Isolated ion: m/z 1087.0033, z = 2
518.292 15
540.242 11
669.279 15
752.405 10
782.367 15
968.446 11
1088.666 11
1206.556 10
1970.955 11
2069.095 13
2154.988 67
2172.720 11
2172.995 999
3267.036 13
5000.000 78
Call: SDHSIELWNSHDSFTLER
ID confidence: 90%
Modifications: none | Precursor error: +2.2 ppm | Cleavages seen: 7 of 17 | Measured neutral mass: 2171.992 Da
Ion assignments: 2172.995 is p, 782.367 is b7, 518.292 is y4, 669.279 is b6, 968.446 is b8, 1970.955 is y16, 540.242 is b5, 752.405 is y6

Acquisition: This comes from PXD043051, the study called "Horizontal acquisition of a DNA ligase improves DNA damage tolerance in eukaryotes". Sample organism: Adineta vaga. Experimental condition: material: whole animal soluble protein extract. Enzyme used for proteolysis: trypsin. The experiment used timsTOF Pro as its mass spectrometer.